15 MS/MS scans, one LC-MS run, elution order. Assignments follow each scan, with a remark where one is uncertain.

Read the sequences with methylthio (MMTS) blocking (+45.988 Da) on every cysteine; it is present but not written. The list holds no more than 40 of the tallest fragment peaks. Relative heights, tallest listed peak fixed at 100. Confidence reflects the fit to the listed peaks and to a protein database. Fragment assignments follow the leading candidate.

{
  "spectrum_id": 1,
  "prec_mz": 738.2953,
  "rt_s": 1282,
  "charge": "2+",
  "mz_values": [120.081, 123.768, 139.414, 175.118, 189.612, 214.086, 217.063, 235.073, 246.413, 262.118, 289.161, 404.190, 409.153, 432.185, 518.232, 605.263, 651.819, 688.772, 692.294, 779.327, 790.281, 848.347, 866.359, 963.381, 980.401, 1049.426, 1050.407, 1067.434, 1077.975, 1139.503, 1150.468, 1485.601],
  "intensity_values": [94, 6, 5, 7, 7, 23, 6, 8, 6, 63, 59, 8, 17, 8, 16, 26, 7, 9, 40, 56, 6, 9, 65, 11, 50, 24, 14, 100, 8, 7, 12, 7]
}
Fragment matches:
  175.118 y1 +R
  289.161 y3 +GG
  404.190 y4 +N(deam)
  518.232 y5 +N
  605.263 y6 +S
  692.294 y7 +S
  779.327 y8 +S
  866.359 y9 +S
  980.401 y10 +N
  1067.434 y11 +S
  262.118 b3 +GGF
  409.153 b4 +M(ox)
  848.347 y9-H2O
  963.381 y10-NH3
  1049.426 y11-H2O
  1050.407 y11-NH3
  1150.468 y12-CH4SO
  432.185 b5-CH4SO
  217.063 int M(ox)S-H2O
  235.073 int M(ox)S
  120.081 immonium F
Leading candidate: GGFM(ox)SNSSSSNN(deam)GGR - confident
Molecular formula: C55H86N20O26S | Calculated mass: 1474.5743 Da | Order not fixed by the main ion series: G1-F3

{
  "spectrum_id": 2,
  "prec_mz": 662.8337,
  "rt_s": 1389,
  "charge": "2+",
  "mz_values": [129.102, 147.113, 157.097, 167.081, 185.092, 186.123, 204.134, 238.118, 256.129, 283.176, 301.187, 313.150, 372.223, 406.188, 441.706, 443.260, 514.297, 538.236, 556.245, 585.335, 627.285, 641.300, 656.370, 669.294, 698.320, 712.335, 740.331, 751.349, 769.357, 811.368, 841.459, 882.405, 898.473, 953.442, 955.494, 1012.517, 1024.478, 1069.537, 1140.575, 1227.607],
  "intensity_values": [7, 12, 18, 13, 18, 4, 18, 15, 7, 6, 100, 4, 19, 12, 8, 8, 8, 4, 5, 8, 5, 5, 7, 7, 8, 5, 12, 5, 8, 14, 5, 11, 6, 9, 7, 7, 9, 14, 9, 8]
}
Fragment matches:
  147.113 y1 +K
  204.134 y2 +G
  301.187 y3 +P
  372.223 y4 +A
  443.260 y5 +A
  514.297 y6 +A
  585.335 y7 +A
  656.370 y8 +A
  841.459 y11 +GGA
  898.473 y12 +G
  955.494 y13 +G
  1012.517 y14 +G
  1069.537 y15 +G
  1140.575 y16 +A
  1227.607 y17 +S
  185.092 b2 +PS
  256.129 b3 +A
  313.150 b4 +G
  669.294 b10
  740.331 b11 +A
  811.368 b12 +A
  882.405 b13 +A
  953.442 b14 +A
  1024.478 b15 +A
  129.102 y1-H2O
  186.123 y2-H2O
  283.176 y3-H2O
  167.081 b2-H2O
  238.118 b3-H2O
  157.097 a2
  641.300 a10
  712.335 a11
Leading candidate: PSAGGGGGGAAAAAAPGK - confident
Molecular formula: C54H89N19O20 | Calculated mass: 1323.6531 Da | Protein match: Signal recognition particle subunit SRP72 (Mp_3g01460, A0AAF6AWB6) | Order not fixed by the main ion series: G8-A10

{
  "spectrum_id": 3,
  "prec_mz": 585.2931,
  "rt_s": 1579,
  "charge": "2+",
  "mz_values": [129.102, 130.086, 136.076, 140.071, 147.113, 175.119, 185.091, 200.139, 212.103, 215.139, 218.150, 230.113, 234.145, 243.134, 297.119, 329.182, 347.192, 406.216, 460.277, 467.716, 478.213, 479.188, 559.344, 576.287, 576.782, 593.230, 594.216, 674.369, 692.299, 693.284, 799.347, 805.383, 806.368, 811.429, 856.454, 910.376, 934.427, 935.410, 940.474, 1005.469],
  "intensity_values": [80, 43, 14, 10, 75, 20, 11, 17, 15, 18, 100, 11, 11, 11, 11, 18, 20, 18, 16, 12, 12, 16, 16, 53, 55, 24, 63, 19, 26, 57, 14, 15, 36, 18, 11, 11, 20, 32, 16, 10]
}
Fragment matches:
  147.113 y1 +K
  218.150 y2 +A
  347.192 y3 +E
  460.277 y4 +L
  559.344 y5 +V
  674.369 y6 +D
  811.429 y7 +H
  406.216 y7(2+)
  940.474 y8 +E
  230.113 b2 +QT
  129.102 y1-H2O
  130.086 y1-NH3
  200.139 y2-H2O
  329.182 y3-H2O
  212.103 b2-H2O
  479.188 b4-NH3
  593.230 b5-H2O
  594.216 b5-NH3
  297.119 b5-H2O(2+)
  692.299 b6-H2O
  693.284 b6-NH3
  805.383 b7-H2O
  806.368 b7-NH3
  934.427 b8-H2O
  935.410 b8-NH3
  467.716 b8-H2O(2+)
  1005.469 b9-H2O
  576.287 p-H2O(2+)
  576.782 p-NH3(2+)
  215.139 int LE-CO
  243.134 int LE
Leading candidate: QTEHDVLEAK - confident
Molecular formula: C49H80N14O19 | Calculated mass: 1168.5724 Da | Order not fixed by the main ion series: Q1-T2

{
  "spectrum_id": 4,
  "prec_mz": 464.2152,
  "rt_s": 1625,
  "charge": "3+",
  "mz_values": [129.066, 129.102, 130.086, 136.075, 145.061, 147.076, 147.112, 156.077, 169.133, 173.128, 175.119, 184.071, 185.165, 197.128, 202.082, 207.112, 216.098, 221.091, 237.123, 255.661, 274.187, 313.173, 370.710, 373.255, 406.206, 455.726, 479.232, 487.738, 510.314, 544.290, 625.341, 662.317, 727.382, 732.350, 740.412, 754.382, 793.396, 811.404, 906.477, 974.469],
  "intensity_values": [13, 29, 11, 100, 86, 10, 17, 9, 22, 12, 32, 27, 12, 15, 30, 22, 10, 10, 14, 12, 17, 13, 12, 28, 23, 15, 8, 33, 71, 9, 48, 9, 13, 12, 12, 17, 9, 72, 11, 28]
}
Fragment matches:
  175.119 y1 +R
  274.187 y2 +V
  373.255 y3 +V
  510.314 y4 +H
  255.661 y4(2+)
  625.341 y5 +N(deam)
  313.173 y5(2+)
  754.382 y6 +E
  811.404 y7 +G
  406.206 y7(2+)
  974.469 y8 +Y
  487.738 y8(2+)
  145.061 b2 +SG
  202.082 b3 +G
  793.396 y7-H2O
  184.071 b3-H2O
  129.066 int GA
  216.098 int SGA
  221.091 int YG
  136.075 immonium Y
Leading candidate: SGGSGAYGEN(deam)HVVR - confident
Molecular formula: C57H87N19O22 | Calculated mass: 1389.6273 Da | Order not fixed by the main ion series: S1-G2, S4-A6

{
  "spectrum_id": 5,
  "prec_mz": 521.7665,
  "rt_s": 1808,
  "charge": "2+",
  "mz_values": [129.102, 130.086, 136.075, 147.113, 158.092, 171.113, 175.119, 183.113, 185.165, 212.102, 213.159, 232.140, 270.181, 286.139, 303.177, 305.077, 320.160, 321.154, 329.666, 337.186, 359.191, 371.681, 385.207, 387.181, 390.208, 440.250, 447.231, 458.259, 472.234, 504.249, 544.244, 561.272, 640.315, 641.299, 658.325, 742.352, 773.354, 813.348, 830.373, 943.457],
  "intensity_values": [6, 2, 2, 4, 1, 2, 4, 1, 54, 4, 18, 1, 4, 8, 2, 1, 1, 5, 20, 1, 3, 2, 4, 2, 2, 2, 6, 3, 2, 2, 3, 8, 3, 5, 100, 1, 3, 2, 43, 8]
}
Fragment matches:
  175.119 y1 +R
  232.140 y2 +G
  303.177 y3 +A
  390.208 y4 +S
  447.231 y5 +G
  561.272 y6 +N
  658.325 y7 +P
  329.666 y7(2+)
  773.354 y8 +D
  387.181 y8(2+)
  830.373 y9 +G
  943.457 y10 +L
  472.234 y10(2+)
  213.159 b2 +VL
  270.181 b3 +G
  385.207 b4 +D
  158.092 y1-NH3
  544.244 y6-NH3
  640.315 y7-H2O
  641.299 y7-NH3
  321.154 y7-NH3(2+)
  813.348 y9-NH3
  185.165 a2
  171.113 int LG
  212.102 int PN
  286.139 int LGD
Leading candidate: VLGDPNGSAGR - confident
Molecular formula: C42H71N15O16 | Calculated mass: 1041.5203 Da | Order not fixed by the main ion series: none

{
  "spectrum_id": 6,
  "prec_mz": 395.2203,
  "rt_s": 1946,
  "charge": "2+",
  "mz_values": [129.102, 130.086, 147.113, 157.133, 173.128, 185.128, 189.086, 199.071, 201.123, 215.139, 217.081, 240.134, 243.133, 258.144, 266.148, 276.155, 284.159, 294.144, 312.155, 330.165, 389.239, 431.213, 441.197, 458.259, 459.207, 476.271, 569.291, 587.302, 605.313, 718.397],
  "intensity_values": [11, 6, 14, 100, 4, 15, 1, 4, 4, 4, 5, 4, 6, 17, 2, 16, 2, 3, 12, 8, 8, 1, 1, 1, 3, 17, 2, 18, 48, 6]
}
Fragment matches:
  147.113 y1 +K
  276.155 y2 +E
  389.239 y3 +L
  476.271 y4 +S
  605.313 y5 +E
  718.397 y6 +I
  185.128 b2 +AI
  129.102 y1-H2O
  130.086 y1-NH3
  258.144 y2-H2O
  458.259 y4-H2O
  587.302 y5-H2O
  157.133 a2
  173.128 int SL-CO
  189.086 int ES-CO
  199.071 int ES-H2O
  201.123 int SL
  215.139 int IE-CO
  217.081 int ES
  243.133 int IE
  312.155 int IES-H2O
  330.165 int IES
  459.207 int ESLE
Leading candidate: AIESLEK - confident
Molecular formula: C34H60N8O13 | Calculated mass: 788.4280 Da | Order not fixed by the main ion series: none

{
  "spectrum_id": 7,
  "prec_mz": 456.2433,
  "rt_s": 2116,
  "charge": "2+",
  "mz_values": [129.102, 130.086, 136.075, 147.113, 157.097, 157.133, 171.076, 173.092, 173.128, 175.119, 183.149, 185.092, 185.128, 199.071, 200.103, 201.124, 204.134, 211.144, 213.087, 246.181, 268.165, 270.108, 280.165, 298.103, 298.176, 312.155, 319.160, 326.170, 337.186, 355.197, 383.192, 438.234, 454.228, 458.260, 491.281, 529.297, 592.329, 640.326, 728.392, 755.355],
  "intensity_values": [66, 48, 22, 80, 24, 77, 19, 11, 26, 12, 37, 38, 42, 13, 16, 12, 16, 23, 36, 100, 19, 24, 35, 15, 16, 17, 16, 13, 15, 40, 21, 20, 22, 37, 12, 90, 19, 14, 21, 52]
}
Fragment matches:
  147.113 y1 +K
  246.181 y2 +V
  458.260 y4 +PD
  529.297 y5 +A
  640.326 y6 +E(-h2o)
  185.128 b2 +AL
  383.192 b4 +SE(-h2o)
  454.228 b5 +A
  129.102 y1-H2O
  130.086 y1-NH3
  312.155 y6-NH3(2+)
  157.133 a2
  355.197 a4
  171.076 int SE(-h2o)-CO
  173.128 int LS-CO
  185.092 int PD-CO
  199.071 int SE(-h2o)
  201.124 int LS
  213.087 int PD
  270.108 int SE(-h2o)A
Leading candidate: ALSE(-h2o)APDVK - leaning; ALS(-h2o)EAPDVK - doubtful

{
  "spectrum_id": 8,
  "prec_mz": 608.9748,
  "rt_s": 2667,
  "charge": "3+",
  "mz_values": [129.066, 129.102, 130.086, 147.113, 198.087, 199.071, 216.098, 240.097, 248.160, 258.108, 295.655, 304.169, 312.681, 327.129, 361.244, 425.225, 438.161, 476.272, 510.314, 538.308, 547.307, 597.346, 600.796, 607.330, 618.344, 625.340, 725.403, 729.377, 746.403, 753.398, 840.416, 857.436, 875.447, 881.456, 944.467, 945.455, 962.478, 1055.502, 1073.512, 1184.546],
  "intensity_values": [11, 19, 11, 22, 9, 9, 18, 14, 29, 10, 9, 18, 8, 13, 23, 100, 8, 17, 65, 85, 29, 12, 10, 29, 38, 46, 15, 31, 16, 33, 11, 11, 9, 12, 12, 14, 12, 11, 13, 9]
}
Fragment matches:
  147.113 y1 +K
  248.160 y2 +T
  361.244 y3 +L
  476.272 y4 +D
  547.307 y5 +A
  618.344 y6 +A
  746.403 y7 +Q
  875.447 y8 +E
  944.467 y9 +S(-h2o)
  600.796 y11(2+) +QQ
  425.225 b4
  538.308 b5 +I
  625.340 b6 +S
  753.398 b7 +Q
  881.456 b8 +Q
  129.102 y1-H2O
  130.086 y1-NH3
  729.377 y7-NH3
  857.436 y8-H2O
  1055.502 y10-NH3
  607.330 b6-H2O
  304.169 b6-H2O(2+)
  510.314 a5
  597.346 a6
  725.403 a7
  198.087 int QS(-h2o)
  199.071 int S(-h2o)E
  216.098 int SQ
  240.097 int EQ-H2O
  258.108 int EQ
  327.129 int QS(-h2o)E
Leading candidate: RGPNISQQS(-h2o)EQAADLTK - leaning; RGPNISQQSE(-h2o)QAADLTK - doubtful

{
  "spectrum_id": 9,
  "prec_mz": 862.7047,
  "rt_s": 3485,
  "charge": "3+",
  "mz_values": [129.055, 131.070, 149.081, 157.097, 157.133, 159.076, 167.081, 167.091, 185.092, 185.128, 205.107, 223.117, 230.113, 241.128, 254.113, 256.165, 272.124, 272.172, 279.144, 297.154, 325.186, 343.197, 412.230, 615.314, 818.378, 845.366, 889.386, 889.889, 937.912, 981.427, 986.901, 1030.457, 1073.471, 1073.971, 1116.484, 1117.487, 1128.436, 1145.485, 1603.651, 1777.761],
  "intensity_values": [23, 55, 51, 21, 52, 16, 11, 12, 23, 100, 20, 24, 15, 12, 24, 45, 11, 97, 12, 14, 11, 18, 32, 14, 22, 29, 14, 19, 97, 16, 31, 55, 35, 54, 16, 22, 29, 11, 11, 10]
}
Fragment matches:
  272.172 y2 +PR
  1128.436 y9
  986.901 y16(2+)
  185.128 b2 +IA
  256.165 b3 +A
  343.197 b4 +S
  412.230 y4-H3PO4
  818.378 y7-H3PO4
  1030.457 y9-H3PO4
  1145.485 y10-H3PO4
  1777.761 y15-H3PO4
  889.386 y15-H3PO4(2+)
  937.912 y16-H3PO4(2+)
  1073.471 y19-H3PO4(2+)
  325.186 b4-H2O
  157.133 a2
  157.097 int SP-CO
  159.076 int AS
  167.081 int SP-H2O
  185.092 int SP
  230.113 int AAS
  254.113 int SPS-H2O
  272.124 int SPS
  615.314 int PPEYK
  889.889 y15-H3PO4(2+) iso1
  1073.971 y19-H3PO4(2+) iso1
Leading candidate: IAASPSSPPEYKDDPDYQDAS(ph)PR - fairly confident
Molecular formula: C108H161N28O44P | Calculated mass: 2585.0959 Da | Protein match: ENTH domain-containing protein (AXG93_3524s1160, A0A176WT54) | Order not fixed by the main ion series: I1-A2, P5-S7, P8-D14, P15-S21, P22-R23

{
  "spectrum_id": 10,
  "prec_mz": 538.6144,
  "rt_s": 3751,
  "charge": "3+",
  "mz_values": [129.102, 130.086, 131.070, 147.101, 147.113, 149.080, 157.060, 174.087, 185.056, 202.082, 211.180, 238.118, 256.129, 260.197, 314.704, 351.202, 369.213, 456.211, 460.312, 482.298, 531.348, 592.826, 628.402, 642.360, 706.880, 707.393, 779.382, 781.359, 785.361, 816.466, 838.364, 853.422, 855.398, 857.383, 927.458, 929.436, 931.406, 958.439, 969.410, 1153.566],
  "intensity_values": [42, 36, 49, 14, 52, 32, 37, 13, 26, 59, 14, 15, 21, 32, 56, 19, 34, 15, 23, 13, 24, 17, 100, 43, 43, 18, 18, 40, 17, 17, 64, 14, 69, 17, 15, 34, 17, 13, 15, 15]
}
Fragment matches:
  147.113 y1 +K
  260.197 y2 +I
  460.312 y4 +SL
  531.348 y5 +A
  628.402 y6 +P
  314.704 y6(2+)
  816.466 y8 +GM
  592.826 y11(2+) +RPN(deam)
  642.360 y12(2+) +V
  706.880 y13(2+) +E
  202.082 b2 +SN
  855.398 b8
  129.102 y1-H2O
  130.086 y1-NH3
  185.056 b2-NH3
  838.364 b8-NH3
  969.410 b9-NH3
  174.087 a2
  238.118 int PAS-H2O
  256.129 int PAS
  369.213 int PASL
  482.298 int PASLI
Leading candidate: SNEVRPN(deam)GMPASLIK - fairly confident
Molecular formula: C68H116N20O23S | Calculated mass: 1612.8243 Da | Protein match: non-specific serine/threonine protein kinase (AXG93_2587s1380, A0A176WSA1) | Order not fixed by the main ion series: S1-N2, R5-N7, S12-L13

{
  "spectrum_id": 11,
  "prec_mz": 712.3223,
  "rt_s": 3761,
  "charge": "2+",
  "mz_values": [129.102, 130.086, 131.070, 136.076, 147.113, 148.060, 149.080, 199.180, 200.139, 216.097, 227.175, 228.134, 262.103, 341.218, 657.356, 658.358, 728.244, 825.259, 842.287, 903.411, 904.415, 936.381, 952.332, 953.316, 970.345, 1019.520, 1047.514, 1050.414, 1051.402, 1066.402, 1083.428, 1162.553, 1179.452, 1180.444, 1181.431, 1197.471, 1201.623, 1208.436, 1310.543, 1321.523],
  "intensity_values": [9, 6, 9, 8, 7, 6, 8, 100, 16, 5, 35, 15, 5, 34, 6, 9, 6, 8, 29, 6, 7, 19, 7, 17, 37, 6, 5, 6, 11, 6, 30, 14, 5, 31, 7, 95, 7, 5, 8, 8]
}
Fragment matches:
  148.060 y1 +E
  262.103 y2 +N
  728.244 y6
  842.287 y7 +N
  970.345 y8 +Q
  1083.428 y9 +L
  1197.471 y10 +N
  227.175 b2 +LI
  341.218 b3 +N
  1162.553 b10
  825.259 y7-NH3
  952.332 y8-H2O
  953.316 y8-NH3
  1066.402 y9-NH3
  1179.452 y10-H2O
  1180.444 y10-NH3
  199.180 a2
  200.139 int IN-CO
  216.097 int SQ
  228.134 int IN
Leading candidate: LINLQNNSQDNE + a sodium ion in place of a proton (+21.982 Da) (site open) - fairly confident

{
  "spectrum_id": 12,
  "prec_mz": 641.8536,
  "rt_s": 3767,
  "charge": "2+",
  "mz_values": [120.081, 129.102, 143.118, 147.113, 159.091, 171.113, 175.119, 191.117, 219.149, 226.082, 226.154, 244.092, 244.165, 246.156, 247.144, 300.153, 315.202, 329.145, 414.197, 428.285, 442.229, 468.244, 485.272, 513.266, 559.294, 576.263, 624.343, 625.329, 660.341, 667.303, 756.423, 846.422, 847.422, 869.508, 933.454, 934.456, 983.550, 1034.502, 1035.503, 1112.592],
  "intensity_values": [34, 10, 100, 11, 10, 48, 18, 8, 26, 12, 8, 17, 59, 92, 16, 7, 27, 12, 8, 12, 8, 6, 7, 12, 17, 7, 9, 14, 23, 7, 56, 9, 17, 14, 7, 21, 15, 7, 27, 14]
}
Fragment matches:
  147.113 y1 +K
  244.165 y2 +P
  315.202 y3 +A
  428.285 y4 +L
  756.423 y7 +NN(deam)V
  869.508 y8 +I
  983.550 y9 +N
  1112.592 y10 +E
  171.113 b2 +AV
  300.153 b3 +E
  414.197 b4 +N
  129.102 y1-H2O
  226.154 y2-H2O
  143.118 a2
  226.082 int EN-H2O
  244.092 int EN
  329.145 int NN(deam)V
  442.229 int INN(deam)V
Leading candidate: AVENINN(deam)VLAPK - tentative; AVENIN(deam)NVLAPK - tentative
Protein match: phosphopyruvate hydratase (AXG93_2839s1230, A0A176VEL9)

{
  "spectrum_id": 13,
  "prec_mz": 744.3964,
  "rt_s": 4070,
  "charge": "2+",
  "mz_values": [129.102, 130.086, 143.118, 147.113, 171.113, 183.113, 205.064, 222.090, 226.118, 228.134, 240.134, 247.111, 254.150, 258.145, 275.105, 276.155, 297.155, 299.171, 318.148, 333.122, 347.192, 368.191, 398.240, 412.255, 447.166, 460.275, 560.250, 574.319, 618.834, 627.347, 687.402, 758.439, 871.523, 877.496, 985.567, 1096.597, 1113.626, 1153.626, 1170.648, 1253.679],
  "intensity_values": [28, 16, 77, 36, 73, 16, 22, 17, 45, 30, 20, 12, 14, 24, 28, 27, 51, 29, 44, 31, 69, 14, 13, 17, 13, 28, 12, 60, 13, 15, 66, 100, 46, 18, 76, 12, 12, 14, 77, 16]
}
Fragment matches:
  147.113 y1 +K
  276.155 y2 +E
  347.192 y3 +A
  460.275 y4 +I
  574.319 y5 +N
  687.402 y6 +L
  758.439 y7 +A
  871.523 y8 +L
  985.567 y9 +N
  1113.626 y10 +Q
  1170.648 y11 +G
  171.113 b2 +AV
  318.148 b3 +M(ox)
  129.102 y1-H2O
  130.086 y1-NH3
  258.145 y2-H2O
  1096.597 y10-NH3
  1153.626 y11-NH3
  1253.679 y12-CH4SO
  254.150 b3-CH4SO
  143.118 a2
  205.064 int M(ox)G
  228.134 int NL
  247.111 int VM(ox)
  299.171 int NLA
  333.122 int M(ox)GQ
  412.255 int NLAL
  447.166 int M(ox)GQN
Leading candidate: AVM(ox)GQNLALNIAEK - confident
Molecular formula: C63H110N18O21S | Calculated mass: 1486.7814 Da | Order not fixed by the main ion series: A1-V2

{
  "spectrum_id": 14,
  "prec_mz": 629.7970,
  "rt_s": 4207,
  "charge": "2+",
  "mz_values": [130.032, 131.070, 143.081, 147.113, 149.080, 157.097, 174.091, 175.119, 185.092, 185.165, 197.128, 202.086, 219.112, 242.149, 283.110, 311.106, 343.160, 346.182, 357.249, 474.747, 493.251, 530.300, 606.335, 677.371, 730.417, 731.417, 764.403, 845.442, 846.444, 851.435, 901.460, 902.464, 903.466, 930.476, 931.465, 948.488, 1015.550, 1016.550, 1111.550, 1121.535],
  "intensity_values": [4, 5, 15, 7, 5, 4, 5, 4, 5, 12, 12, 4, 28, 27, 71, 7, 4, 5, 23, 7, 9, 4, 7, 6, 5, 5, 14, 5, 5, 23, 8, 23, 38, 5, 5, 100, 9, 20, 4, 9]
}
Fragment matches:
  175.119 y1 +R
  346.182 y3 +GN
  493.251 y4 +F
  606.335 y5 +L
  677.371 y6 +A
  764.403 y7 +S
  851.435 y8 +S
  948.488 y9 +P
  474.747 y9(2+)
  1111.550 y10 +Y
  311.106 b2 +M(ox)Y
  930.476 y9-H2O
  931.465 y9-NH3
  283.110 a2
  157.097 int PS-CO
  185.092 int PS
  343.160 int PSSA
Leading candidate: M(ox)YPSSALFGNR - confident
Molecular formula: C55H83N15O17S | Calculated mass: 1257.5812 Da | Order not fixed by the main ion series: G9-N10

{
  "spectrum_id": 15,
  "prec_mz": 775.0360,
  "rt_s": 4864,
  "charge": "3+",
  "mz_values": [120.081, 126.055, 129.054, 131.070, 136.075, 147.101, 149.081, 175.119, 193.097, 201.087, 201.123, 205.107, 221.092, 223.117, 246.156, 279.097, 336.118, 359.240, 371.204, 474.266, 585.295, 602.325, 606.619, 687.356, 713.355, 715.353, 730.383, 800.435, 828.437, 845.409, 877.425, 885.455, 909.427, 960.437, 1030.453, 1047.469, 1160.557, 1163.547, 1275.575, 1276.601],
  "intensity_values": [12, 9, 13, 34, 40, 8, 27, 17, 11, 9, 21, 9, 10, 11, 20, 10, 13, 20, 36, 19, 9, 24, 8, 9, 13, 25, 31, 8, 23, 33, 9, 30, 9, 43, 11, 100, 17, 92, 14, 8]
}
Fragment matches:
  175.119 y1 +R
  246.156 y2 +A
  359.240 y3 +I
  474.266 y4 +D
  602.325 y5 +Q
  730.383 y6 +Q
  845.409 y7 +D
  960.437 y8 +D
  1047.469 y9 +S
  1160.557 y10 +I
  1275.575 y11 +D
  371.204 b3 +VDR
  715.353 b6 +W(ox)AA
  828.437 b7 +L
  885.455 b8 +G
  1163.547 b10 +YD
  585.295 y5-NH3
  713.355 y6-NH3
  687.356 a6
  800.435 a7
  193.097 int GY-CO
  201.123 int IS
  221.092 int GY
  279.097 int YD
  336.118 int GYD
  136.075 immonium Y
Leading candidate: VDRW(ox)AALGYDISDDQQDIAR - leaning

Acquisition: Taxon: Marchantia polymorpha. Peptides were produced with trypsin as the protease. Setup: Orbitrap Exploris 480, HCD.